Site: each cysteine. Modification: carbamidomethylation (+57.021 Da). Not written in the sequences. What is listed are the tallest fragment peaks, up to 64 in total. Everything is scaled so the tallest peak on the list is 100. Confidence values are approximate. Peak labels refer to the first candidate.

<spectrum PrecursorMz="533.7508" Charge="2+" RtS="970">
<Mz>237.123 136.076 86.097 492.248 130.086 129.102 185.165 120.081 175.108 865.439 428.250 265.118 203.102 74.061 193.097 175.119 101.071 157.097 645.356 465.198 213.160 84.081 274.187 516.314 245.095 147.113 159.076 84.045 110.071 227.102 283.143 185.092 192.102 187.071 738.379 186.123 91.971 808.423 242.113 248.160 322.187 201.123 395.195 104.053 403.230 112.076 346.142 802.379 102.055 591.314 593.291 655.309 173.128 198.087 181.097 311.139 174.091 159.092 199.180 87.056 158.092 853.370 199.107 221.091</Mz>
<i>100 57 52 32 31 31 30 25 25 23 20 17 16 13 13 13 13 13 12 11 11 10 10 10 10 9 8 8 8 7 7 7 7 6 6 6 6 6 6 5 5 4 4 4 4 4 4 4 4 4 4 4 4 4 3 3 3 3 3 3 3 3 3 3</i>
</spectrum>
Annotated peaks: y1 at 147.113 | y2 at 248.160 | y3 at 395.195 | y4 at 492.248 | y5 at 655.309 | y6 at 802.379 | b2 at 265.118 | y1-H2O at 129.102 | y1-NH3 at 130.086 | y4-CH4SO at 428.250 | y5-CH4SO at 591.314 | y6-CH4SO at 738.379 | a1 at 74.061 | a2 at 237.123 | PM[Oxidation]T internal at 346.142 | immonium K-NH3 at 84.081 | immonium M at 104.053 | immonium F at 120.081 | immonium Y at 136.076
ID: TYFYPM[Oxidation]TK
ID confidence: 99%
Runners-up: nothing close
Modifications: oxidation on M6; Elemental formula: C51H71N9O14S; Calculated mass: 1065.4841 Da; Precursor neutral mass: 1065.487 Da; Residues whose order the peaks leave open: T1-Y2
Likely also present: TTGYELEVR, 2+, precursor 534.27. Ions: y1 at 175.119 | b2 at 203.102 | y2 at 274.187 | y3 at 403.230 | y4 at 516.314 | y5 at 645.356 | y6 at 808.423 | y7 at 865.439

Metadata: Enzyme used for proteolysis: trypsin. Mass spectrometer Q Exactive, fragmentation HCD.